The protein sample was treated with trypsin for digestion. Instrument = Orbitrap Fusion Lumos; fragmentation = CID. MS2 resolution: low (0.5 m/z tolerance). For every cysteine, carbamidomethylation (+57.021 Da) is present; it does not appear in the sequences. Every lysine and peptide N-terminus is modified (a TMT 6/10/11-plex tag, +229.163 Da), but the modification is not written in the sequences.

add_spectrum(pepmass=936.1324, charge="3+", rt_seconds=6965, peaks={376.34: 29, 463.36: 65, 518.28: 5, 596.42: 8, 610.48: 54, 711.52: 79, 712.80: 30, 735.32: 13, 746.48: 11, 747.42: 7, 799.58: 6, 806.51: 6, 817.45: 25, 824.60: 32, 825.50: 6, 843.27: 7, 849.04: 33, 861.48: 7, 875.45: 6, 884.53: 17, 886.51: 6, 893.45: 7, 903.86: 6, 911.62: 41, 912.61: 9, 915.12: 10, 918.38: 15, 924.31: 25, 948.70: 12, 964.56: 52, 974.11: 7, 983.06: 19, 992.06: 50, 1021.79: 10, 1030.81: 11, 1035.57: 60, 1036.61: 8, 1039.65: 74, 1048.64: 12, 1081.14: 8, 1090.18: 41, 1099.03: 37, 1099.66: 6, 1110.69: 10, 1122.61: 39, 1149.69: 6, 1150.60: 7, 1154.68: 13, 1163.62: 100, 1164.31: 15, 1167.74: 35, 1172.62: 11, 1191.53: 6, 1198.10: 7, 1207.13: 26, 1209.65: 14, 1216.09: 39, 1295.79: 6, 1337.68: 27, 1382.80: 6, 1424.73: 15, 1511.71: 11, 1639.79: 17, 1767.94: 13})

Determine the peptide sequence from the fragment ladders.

The neutral mass of the precursor (m/z 936.1324, 3+) is 2805.375 Da.

We read the y series from the C-terminus, starting from water plus a proton (19.018):
y1 376.34: +357.32 = K(+229.16)
y2 463.36: +87.02 = S
y3 610.48: +147.12 = F
y4 711.52: +101.04 = T
y5 824.60: +113.08 = L/I
y6 911.62: +87.02 = S
y7 1039.65: +128.03 = Q
y8 1110.69: +71.04 = A
y9 1167.74: +57.05 = G
y10 1295.79: +128.05 = Q
y11 1382.80: +87.01 = S
End of the y ladder to MH+: 1423.58 = a gap of unknown composition

b series, read from the N-terminus, beginning at a proton (1.007):
b? 746.48: +745.47 = a gap of unknown composition
b? 817.45: +70.97 = A
b? 964.56: +147.11 = F
b? 1035.57: +71.01 = A
b? 1122.61: +87.04 = S
b? 1209.65: +87.04 = S
b? 1337.68: +128.03 = Q
b? 1424.73: +87.05 = S
b? 1511.71: +86.98 = S
b? 1639.79: +128.08 = Q
b? 1767.94: +128.15 = possibly Q, or A + G (order not shown)

Sequence with mass gaps: [gap 745.47]AFASSQSSQGAQSLTFSK. I and L are not distinguished.

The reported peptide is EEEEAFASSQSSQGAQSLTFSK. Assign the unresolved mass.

- [+229.1629]-EEEE: calculated 745.333, observed 745.47
Calculated mass 2805.371 Da; observed 2805.375 Da.

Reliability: 99%
Identified fragments: 376.34 y1 | 463.36 y2 | 518.28 b7 2+ | 610.48 y3 | 711.52 y4 | 712.80 b11 2+ | 735.32 y12 2+ | 746.48 b4 | 806.51 y5-H2O | 817.45 b5 | 824.60 y5 | 825.50 y5 isotope | 843.27 y14 2+ | 849.04 b14 2+ | 875.45 b15-H2O 2+ | 884.53 b15 2+ | 886.51 y15 2+ | 911.62 y6 | 912.61 y6 isotope | 948.70 b16 2+ | 964.56 b6 | 983.06 b17-H2O 2+ | 992.06 b17 2+ | 1035.57 b7 | 1036.61 b7 isotope | 1039.65 y7 | 1048.64 b18 2+ | 1090.18 b19-H2O 2+ | 1099.03 b19 2+ | 1110.69 y8 | 1122.61 b8 | 1149.69 y9-H2O | 1163.62 b20-H2O 2+ | 1167.74 y9 | 1172.62 b20 2+ | 1191.53 b9-H2O | 1207.13 b21-H2O 2+ | 1209.65 b9 | 1216.09 b21 2+ | 1295.79 y10 | 1337.68 b10 | 1382.80 y11 | 1424.73 b11 | 1511.71 b12 | 1639.79 b13 | 1767.94 b15